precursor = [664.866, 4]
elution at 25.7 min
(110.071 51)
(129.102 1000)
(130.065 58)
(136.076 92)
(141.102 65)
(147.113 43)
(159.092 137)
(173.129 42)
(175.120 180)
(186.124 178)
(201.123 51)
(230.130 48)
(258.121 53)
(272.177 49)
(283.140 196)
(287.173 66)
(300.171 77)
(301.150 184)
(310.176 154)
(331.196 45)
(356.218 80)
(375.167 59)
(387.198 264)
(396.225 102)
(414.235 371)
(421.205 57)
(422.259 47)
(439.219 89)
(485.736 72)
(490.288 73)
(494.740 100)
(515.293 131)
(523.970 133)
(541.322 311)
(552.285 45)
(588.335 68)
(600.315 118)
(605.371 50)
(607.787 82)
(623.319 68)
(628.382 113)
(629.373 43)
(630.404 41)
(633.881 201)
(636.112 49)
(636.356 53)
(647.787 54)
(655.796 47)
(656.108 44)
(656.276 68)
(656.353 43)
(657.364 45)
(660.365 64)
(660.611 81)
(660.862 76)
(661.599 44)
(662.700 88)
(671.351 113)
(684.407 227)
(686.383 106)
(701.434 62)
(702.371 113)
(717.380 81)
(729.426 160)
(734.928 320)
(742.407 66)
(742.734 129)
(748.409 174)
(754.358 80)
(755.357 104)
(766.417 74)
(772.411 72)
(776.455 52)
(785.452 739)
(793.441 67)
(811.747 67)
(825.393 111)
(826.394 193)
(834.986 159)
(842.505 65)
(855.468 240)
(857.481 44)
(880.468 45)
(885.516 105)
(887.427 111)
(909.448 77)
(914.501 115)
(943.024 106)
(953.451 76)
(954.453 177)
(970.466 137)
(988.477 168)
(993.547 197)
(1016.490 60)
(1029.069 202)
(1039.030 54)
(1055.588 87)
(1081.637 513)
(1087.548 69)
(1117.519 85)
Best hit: DGKIWATDTVTTTGKPAALTLKPDR
How sure: almost certain, 99%
Chemical formula: C117H194N32O38 | Matched intensity: 59% | Bonds covered: 20 of 24 | Protein match: Glycoside hydrolase family 2 sugar binding (Amuc_0290, B2UMS6) | Protein's organism: Akkermansia muciniphila | Precursor neutral mass: 2655.435 Da | Order not shown by the fragments: G2-K3, P16-A18, P23-D24
Interpreted peaks: imm. W (159.092); int. TV-CO (173.129); y1 (175.120); int. GK (186.124); int. TV (201.123); int. IW-CO (272.177); b3-H2O (283.140); int. TGK (287.173); int. IW (300.171); b3 (301.150); y3 (387.198); b4-H2O (396.225); b4 (414.235); b9-H2O^2 (485.736); y14^3 (490.288); b9^2 (494.740); y4 (515.293); y15^3 (523.970); y10^2 (541.322); b5 (600.315); y11^2 (605.371); y5 (628.382); y12^2 (633.881); y24^4 (636.112); precursor-H2O^4 (660.365); precursor-NH3^4 (660.611); precursor-NH3^4 iso1 (660.862); y19^3 (662.700); b6 (671.351); y13^2 (684.407); y20^3 (686.383); y6 (729.426); y14^2 (734.928); y21^3 (748.409); y15^2 (785.452); y16^2 (834.986); y7 (842.505); y17^2 (885.516); b8 (887.427); y18^2 (943.024); b9-H2O (970.466); b9 (988.477); y19^2 (993.547); y20^2 (1029.069); y10 (1081.637); b10 (1087.548)

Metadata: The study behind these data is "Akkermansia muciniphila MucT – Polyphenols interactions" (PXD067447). The biological material was derived from Akkermansia muciniphila ATCC BAA-835. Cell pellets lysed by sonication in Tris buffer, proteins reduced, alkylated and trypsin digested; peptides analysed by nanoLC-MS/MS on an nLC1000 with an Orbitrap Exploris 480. Proteolysis was carried out with trypsin. These are HCD spectra acquired on Orbitrap Exploris 480.